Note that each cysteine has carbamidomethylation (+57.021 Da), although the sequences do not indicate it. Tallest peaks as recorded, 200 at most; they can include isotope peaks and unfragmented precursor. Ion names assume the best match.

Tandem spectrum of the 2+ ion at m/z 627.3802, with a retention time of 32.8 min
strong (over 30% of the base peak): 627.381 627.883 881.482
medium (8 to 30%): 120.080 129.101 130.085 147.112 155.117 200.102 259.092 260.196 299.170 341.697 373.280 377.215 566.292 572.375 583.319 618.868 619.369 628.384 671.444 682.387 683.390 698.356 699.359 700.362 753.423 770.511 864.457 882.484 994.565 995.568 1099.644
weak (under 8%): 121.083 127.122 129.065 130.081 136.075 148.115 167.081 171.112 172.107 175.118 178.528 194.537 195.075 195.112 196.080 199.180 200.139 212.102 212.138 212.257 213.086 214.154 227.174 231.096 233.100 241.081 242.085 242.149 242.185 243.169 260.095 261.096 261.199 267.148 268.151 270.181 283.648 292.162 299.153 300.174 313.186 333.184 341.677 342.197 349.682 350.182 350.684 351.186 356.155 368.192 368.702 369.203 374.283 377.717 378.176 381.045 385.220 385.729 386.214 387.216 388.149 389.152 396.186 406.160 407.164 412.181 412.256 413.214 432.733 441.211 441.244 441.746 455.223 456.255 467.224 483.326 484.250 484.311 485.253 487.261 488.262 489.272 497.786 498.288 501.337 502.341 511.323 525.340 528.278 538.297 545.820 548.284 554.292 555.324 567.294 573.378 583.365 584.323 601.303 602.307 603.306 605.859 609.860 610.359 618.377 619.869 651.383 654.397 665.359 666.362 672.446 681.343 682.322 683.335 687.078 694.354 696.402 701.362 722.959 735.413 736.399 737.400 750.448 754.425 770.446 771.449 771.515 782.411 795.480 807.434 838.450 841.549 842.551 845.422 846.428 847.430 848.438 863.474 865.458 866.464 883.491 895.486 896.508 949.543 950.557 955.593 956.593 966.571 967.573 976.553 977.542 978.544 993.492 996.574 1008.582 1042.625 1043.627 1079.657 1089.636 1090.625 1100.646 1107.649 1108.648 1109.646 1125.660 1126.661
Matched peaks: p++ (627.381) | p++ isotope (627.883) | b9 (881.482) | p-NH3++ (618.868) | b10 (994.565) | b7 (682.387) | y1 (147.112) | y2 (260.196) | b9 isotope (882.484) | p-NH3++ isotope (619.369) | b6 (583.319) | b8++ (377.215) | b8 (753.423) | b10 isotope (995.568) | b1 (155.117) | y1-H2O (129.101) | y11 (1099.644) | b9-NH3 (864.457) | y6 (671.444) | y1-NH3 (130.085) | internal AQ (200.102) | b6-NH3 (566.292) | p++ 2nd isotope (628.384) | b7++ (341.697) | y7 (770.511) | y3 (373.280) | b3 (299.170) | b7 isotope (683.390) | y5 (572.375) | b7-NH3 (665.359) | b8 isotope (754.425) | b11 (1107.649) | b5-NH3 (467.224) | y8 (841.549) | b10-NH3 (977.542) | y10 (1042.625) | y11 isotope (1100.646) | b8-NH3++ (368.702) | b9++ (441.244) | b8++ isotope (377.717) | b8-NH3 (736.399) | b4-NH3 (396.186) | b5 (484.250) | b6 isotope (584.323) | y6 isotope (672.446) | b9-NH3 isotope (865.458) | b11 isotope (1108.648) | b7-NH3++ (333.184) | y4 (501.337) | y9 (955.593) | b9-H2O (863.474) | b7++ isotope (342.197) | a10 (966.571) | y10 isotope (1043.627) | b10++ isotope (498.288) | p-H2O++ (618.377) | y2-H2O (242.185) | b10++ (497.786) | b10-NH3 isotope (978.544) | b2 (212.138) | y7 isotope (771.515) | internal AQL (313.186) | a1 (127.122) | b9 2nd isotope (883.491) | a10 isotope (967.573) | y8 isotope (842.551) | p-NH3++ 2nd isotope (619.869) | b10 2nd isotope (996.574) | a6 (555.324) | b6-NH3 isotope (567.294) | b9++ isotope (441.746) | internal VAQL (412.256) | y5 isotope (573.378) | internal LI-CO (199.180) | b8-NH3++ isotope (369.203) | b4 (413.214) | a5 (456.255) | b6++ (292.162) | b7-NH3 isotope (666.362) | y2 isotope (261.199) | b9-NH3++ (432.733) | b10-H2O (976.553) | y4 isotope (502.341) | b11-NH3 (1090.625) | b9-NH3 2nd isotope (866.464) | y4-NH3 (484.311) | y3 isotope (374.283) | y4-H2O (483.326) | a11 (1079.657) | b10-NH3++ (489.272) | y1 isotope (148.115) | b5 isotope (485.253) | b8-NH3 isotope (737.400) | b11 2nd isotope (1109.646) | y2-NH3 (243.169) | a4 (385.220) | y9 isotope (956.593) | b2-NH3 (195.112) | b3 isotope (300.174) | b11-H2O (1089.636) | internal AVV (270.181) | b8-H2O (735.413) | internal AV (171.112) | b6-NH3++ (283.648) | b11-NH3++ (545.820) | internal QL (242.149) | internal QL-CO (214.154) | internal LI (227.174) | internal AQ-CO (172.107)
Ranking:
  (+26)-KGSNAVVAQLIK - 85%
PTMs: an acetaldehyde adduct on the N-terminus; Error: -3.6 ppm; Bonds covered: 11 of 11; Source protein: 4Fe-4S ferredoxin, iron-sulfur binding domain protein (Fjoh_1635, A5FJF2); Taxon: Flavobacterium johnsoniae; Neutral mass: 1252.746 Da; Order not shown by the fragments: none

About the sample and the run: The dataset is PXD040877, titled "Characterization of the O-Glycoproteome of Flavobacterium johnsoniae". The origin of the sample is Flavobacterium johnsoniae UW101. Conditions of this sample: strain: UW101; extract: SDS-PAGE gel bands, trypsin digest. Proteins were digested with trypsin. Acquisition was done on Orbitrap Fusion Lumos.